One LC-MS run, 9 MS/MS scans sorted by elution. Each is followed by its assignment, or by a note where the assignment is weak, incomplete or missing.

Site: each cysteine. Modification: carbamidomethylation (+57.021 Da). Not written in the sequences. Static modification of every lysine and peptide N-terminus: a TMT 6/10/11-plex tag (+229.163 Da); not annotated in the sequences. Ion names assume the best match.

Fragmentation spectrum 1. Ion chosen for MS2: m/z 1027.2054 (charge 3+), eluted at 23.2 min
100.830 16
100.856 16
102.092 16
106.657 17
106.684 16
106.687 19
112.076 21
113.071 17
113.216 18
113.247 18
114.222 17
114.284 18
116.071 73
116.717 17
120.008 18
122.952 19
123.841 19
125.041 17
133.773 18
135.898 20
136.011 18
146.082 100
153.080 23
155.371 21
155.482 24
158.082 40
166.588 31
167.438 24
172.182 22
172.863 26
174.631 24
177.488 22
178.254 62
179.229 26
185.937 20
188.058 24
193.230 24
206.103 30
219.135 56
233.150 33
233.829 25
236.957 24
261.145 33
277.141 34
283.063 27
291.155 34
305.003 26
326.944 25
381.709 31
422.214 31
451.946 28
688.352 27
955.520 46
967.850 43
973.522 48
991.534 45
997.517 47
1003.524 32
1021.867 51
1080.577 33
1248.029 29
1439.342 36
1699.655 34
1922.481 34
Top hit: none found

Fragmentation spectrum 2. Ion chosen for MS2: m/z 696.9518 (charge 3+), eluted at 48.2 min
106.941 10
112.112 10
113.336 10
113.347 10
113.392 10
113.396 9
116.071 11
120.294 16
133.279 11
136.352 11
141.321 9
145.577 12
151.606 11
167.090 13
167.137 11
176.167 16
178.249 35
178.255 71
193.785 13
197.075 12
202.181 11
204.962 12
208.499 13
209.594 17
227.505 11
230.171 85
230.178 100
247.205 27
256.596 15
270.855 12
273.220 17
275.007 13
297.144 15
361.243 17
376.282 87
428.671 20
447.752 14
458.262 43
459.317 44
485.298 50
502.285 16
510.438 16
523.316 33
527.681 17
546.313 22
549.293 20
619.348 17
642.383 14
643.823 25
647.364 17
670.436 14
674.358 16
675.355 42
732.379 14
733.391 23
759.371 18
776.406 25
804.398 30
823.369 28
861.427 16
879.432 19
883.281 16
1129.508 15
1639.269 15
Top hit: unknown

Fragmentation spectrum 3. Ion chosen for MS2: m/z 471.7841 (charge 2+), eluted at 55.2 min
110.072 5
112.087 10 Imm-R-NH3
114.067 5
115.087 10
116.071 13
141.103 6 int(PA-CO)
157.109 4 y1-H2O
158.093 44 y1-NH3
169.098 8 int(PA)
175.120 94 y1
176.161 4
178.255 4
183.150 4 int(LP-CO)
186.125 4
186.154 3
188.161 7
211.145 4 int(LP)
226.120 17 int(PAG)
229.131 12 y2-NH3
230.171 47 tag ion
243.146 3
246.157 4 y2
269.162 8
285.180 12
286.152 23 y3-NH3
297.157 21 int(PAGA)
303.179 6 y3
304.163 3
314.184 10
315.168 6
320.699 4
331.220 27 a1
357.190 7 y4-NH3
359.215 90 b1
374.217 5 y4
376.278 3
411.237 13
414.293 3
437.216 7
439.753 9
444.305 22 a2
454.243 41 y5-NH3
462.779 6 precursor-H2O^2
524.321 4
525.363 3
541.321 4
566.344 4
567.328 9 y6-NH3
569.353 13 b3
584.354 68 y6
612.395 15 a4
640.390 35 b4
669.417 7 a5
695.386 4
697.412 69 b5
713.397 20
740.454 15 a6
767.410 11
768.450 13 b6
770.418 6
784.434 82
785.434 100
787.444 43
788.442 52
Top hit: ELPAGAR, low, 60%

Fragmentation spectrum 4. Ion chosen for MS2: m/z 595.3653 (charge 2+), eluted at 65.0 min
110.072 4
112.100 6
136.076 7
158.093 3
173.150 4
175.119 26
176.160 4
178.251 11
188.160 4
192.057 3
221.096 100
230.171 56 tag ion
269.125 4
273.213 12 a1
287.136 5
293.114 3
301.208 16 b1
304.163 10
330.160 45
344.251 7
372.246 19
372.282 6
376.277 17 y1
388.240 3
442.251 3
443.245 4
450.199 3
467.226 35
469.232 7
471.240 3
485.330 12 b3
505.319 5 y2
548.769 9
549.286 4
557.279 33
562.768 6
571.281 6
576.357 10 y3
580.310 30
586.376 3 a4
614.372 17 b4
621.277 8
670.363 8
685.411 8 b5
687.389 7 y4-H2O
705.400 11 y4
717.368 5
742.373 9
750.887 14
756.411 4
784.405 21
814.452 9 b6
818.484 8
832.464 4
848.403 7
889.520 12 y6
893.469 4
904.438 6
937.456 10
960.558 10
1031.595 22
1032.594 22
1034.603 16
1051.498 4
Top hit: AIAEAEK, very low, 20% or AAIAEEK, very low, 5% or AIAAEEK, very low, 5%
The peaks leave doubt about the order of one residue pair.

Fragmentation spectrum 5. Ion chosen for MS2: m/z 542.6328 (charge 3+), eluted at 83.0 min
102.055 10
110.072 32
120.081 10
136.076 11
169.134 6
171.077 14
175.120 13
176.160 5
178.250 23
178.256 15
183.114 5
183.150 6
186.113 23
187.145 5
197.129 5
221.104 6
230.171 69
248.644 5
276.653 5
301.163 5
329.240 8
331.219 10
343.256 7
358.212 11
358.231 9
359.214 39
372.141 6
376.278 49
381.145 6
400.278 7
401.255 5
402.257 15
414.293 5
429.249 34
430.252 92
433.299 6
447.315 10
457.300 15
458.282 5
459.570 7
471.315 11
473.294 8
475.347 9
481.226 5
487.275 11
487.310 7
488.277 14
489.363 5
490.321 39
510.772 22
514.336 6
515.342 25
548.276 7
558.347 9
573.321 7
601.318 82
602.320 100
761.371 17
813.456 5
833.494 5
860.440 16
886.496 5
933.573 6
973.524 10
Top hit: unassigned

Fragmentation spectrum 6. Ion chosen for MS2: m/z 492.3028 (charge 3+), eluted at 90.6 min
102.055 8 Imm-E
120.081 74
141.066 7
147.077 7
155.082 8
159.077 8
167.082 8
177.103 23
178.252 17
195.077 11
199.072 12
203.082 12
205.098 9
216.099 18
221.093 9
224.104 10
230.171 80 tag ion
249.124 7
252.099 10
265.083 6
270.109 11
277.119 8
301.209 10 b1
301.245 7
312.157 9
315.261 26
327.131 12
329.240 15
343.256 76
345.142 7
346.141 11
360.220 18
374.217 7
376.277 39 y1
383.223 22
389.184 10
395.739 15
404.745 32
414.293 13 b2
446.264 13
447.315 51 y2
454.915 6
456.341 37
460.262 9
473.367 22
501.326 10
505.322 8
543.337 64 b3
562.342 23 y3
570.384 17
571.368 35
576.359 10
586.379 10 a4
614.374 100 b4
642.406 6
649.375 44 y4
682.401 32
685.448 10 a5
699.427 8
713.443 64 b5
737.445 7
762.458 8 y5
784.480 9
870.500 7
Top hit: AIEAVISDAK, very high, 99%
Modifications: only the fixed ones
Precursor mass error: +3.9 ppm

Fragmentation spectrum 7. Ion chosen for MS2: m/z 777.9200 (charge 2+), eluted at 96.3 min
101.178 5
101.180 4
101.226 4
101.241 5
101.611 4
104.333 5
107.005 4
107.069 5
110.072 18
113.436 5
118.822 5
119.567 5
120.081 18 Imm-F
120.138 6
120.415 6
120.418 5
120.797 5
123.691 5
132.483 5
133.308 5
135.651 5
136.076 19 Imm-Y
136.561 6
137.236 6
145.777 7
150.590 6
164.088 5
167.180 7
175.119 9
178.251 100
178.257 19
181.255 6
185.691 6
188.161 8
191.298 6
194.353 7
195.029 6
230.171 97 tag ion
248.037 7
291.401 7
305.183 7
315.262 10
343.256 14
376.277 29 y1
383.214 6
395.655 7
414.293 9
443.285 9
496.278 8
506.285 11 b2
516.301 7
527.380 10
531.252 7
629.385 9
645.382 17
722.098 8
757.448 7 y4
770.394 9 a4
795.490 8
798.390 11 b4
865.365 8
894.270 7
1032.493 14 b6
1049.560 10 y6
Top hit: FEYEYAFK, low, 40%

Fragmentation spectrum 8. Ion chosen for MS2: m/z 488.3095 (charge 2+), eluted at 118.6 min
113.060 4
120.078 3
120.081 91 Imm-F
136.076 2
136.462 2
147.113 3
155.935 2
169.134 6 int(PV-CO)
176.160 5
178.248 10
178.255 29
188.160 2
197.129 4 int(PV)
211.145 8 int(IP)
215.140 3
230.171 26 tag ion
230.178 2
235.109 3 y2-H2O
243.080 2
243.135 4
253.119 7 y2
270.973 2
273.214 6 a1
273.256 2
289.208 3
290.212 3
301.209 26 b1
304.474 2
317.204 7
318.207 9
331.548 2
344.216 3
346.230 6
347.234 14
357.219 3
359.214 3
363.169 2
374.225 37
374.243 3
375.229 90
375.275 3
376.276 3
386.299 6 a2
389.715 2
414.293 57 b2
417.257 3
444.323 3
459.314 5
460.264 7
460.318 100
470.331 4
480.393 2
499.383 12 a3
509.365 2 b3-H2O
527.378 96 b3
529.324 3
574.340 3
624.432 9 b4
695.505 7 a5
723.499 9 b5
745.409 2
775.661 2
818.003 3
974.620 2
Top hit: ALIPVFS, very low, 30%

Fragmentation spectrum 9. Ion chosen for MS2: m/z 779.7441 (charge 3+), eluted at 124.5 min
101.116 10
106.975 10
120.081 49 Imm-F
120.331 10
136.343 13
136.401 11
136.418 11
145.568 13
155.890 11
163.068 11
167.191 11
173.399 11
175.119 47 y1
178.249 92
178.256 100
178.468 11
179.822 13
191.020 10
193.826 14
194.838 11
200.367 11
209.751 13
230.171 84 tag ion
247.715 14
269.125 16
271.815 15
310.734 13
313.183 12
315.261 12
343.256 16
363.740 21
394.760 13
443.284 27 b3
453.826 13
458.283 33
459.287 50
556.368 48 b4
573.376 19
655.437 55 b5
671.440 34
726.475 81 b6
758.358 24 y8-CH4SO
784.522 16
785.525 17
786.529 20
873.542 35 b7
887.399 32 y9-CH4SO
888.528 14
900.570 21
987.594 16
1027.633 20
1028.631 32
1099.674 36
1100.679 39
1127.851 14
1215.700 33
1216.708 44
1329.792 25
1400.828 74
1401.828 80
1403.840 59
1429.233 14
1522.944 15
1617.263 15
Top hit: AAALVAFLGETLESNGM[Oxidation]ANGR, high, 85%
Modifications: oxidation on M17
Precursor mass error: +4.6 ppm

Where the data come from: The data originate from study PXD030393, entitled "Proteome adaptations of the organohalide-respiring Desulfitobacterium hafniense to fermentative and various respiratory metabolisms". The sample comes from Desulfitobacterium hafniense DCB-2. Conditions of this sample: strain: DCB-2; material: cells; extract: OFF-Gel peptide fraction; fraction: 02. The digest was prepared with trypsin. Instrument: Orbitrap Fusion Lumos, HCD.